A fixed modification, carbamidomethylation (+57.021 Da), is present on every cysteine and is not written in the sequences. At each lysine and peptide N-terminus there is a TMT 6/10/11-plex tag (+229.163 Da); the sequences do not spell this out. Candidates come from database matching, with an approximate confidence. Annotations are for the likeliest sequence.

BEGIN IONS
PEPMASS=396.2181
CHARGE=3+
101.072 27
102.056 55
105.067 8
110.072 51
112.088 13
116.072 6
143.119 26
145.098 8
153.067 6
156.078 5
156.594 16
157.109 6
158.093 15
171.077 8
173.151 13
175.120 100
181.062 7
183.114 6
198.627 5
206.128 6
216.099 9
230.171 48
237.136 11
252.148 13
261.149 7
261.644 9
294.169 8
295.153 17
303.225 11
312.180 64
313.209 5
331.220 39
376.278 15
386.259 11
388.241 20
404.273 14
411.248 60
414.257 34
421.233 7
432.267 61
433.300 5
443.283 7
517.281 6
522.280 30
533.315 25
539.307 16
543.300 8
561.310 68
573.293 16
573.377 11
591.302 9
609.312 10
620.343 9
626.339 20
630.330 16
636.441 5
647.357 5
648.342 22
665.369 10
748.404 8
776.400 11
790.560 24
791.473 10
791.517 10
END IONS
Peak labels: 101.072 imm Q; 102.056 imm E; 110.072 imm H; 112.088 imm R-NH3; 156.594 y_2²⁺; 157.109 y_1-H2O; 158.093 y_1-NH3; 175.120 y_1; 206.128 y_3²⁺; 216.099 int SQ; 230.171 intact tag; 237.136 int VH; 261.644 y_4-NH3²⁺; 294.169 y_2-H2O; 295.153 y_2-NH3; 303.225 a_1; 312.180 y_2; 331.220 b_1; 404.273 a_2; 411.248 y_3; 414.257 b_2-H2O; 432.267 b_2; 522.280 y_4-NH3; 533.315 a_3; 539.307 y_4; 543.300 b_3-H2O; 561.310 b_3; 609.312 y_5-NH3; 626.339 y_5; 630.330 b_4-H2O; 648.342 b_4; 748.404 a_5; 776.400 b_5
Suggested sequence: TTESQVHR 0.99
PTMs: only the fixed ones | Elemental formula: C46[13C]4H84N15[15N]O17 | Mass error: +1.7 ppm | Matched intensity: 75% | Bond coverage: 7 of 7 | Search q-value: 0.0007 | Residues whose order the peaks leave open: none

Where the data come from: Organism of origin: Cupriavidus necator H16. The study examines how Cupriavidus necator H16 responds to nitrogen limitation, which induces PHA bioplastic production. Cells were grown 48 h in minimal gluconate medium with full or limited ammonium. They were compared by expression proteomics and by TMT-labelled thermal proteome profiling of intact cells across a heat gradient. Sample details: strain: H16; material: cells. Cleavage enzyme: trypsin. Spectra were acquired on Q Exactive. Peaks come from MaxQuant's processed lists, in which most multiply charged fragments are given as 1+.